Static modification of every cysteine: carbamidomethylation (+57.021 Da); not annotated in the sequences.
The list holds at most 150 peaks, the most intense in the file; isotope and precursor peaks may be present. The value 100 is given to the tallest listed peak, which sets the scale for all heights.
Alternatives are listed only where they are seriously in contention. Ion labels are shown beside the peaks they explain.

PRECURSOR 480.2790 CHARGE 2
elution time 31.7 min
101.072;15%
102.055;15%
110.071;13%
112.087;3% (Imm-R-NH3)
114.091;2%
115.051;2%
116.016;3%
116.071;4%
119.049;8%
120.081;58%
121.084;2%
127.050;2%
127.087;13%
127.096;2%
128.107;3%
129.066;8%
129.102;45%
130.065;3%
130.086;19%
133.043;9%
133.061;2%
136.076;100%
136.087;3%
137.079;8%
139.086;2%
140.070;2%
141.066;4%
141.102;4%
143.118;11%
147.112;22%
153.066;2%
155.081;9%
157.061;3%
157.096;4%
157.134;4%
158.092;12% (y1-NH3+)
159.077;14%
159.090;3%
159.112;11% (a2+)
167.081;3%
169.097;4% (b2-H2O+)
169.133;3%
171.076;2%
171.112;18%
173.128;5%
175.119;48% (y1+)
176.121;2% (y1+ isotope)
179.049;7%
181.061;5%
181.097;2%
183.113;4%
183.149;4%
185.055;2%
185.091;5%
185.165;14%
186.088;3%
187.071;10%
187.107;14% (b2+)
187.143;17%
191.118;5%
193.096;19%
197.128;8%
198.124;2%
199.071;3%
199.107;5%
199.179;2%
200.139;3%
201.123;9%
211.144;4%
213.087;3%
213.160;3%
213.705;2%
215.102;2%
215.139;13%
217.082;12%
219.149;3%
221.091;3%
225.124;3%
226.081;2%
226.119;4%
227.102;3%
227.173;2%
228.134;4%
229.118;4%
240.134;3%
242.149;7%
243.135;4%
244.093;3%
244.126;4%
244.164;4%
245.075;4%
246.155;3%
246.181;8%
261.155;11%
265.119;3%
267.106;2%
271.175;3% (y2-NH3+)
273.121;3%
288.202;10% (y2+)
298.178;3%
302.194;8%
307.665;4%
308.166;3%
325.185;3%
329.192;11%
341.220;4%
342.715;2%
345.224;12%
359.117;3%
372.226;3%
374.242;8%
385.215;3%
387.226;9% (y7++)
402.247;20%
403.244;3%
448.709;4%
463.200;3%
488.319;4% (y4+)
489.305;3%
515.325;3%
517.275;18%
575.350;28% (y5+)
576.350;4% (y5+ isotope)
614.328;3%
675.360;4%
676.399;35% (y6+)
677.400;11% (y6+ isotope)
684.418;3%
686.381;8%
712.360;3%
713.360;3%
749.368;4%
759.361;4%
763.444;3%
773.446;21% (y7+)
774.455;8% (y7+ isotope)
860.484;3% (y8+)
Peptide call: VSPTSSLLR
Assignment confidence: 99%
Theoretical neutral mass: 958.5447 Da | Precursor mass error: -1.4 ppm | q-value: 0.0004 | From protein: cytochrome-b5 reductase (PTTT1_LOCUS42549, A0A8J9TCR6) | Protein positions: 42-50 | Measured neutral mass: 958.543 Da

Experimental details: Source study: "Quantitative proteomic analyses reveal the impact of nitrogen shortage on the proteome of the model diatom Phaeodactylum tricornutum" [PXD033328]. The sample originates from Phaeodactylum tricornutum. Experimental condition: strain: Pt1 CCMP2561; material: cells; time: 7 days. Digest: trypsin. How were the spectra acquired? On Q Exactive HF, using HCD.